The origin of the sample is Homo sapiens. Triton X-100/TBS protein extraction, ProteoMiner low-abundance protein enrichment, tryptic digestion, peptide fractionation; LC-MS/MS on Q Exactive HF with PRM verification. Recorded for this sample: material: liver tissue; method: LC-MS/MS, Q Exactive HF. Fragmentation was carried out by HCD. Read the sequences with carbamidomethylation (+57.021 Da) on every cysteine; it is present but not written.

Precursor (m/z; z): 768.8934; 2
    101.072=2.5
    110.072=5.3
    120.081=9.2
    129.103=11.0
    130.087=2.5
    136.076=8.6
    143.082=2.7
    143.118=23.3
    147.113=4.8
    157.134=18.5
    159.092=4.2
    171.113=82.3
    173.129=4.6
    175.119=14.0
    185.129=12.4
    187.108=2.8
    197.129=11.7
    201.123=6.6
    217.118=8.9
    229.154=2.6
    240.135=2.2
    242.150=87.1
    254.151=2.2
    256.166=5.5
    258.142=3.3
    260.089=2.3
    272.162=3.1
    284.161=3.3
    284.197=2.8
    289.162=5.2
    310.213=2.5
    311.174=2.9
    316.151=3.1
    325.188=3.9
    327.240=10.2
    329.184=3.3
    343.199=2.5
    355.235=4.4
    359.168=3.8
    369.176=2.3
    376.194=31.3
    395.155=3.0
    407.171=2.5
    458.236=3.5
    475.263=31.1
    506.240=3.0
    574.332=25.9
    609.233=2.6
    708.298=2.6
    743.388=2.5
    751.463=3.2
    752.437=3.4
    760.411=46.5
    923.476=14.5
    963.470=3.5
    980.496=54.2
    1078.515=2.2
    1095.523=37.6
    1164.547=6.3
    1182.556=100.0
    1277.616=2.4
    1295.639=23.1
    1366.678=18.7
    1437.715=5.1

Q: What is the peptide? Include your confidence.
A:
1. VAALSDGYWVVSNR (prob. 0.99)

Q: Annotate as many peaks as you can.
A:
  175.12 y1
  289.16 y2
  376.19 y3
  475.26 y4
  574.33 y5
  760.41 y6
  923.48 y7
  980.50 y8
  1095.52 y9
  1182.56 y10
  1295.64 y11
  1366.68 y12
  1437.72 y13
  171.11 b2
  242.15 b3
  355.24 b4
  359.17 y3-NH3
  458.24 y4-NH3
  743.39 y6-NH3
  1164.55 y10-H2O
  143.12 a2
  327.24 a4
  143.08 internal-AA
  157.13 internal-AL-CO
  173.13 internal-LS-CO
  185.13 internal-AL
  187.11 internal-VS
  201.12 internal-LS
  254.15 internal-ALS-H2O
  256.17 internal-AAL
  260.09 internal-SDG
  272.16 internal-ALS
  316.15 internal-LSD
  343.20 internal-AALS
  407.17 internal-GYW
  506.24 internal-GYWV
  136.08 immonium Y
  159.09 immonium W

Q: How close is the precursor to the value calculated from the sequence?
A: The computed m/z is 768.8939; the error is therefore -0.6 ppm.

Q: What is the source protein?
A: Tripeptidyl-peptidase 1 (TPP1, O14773), residues 452 to 465.

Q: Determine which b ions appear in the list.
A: b2, b3 and b4.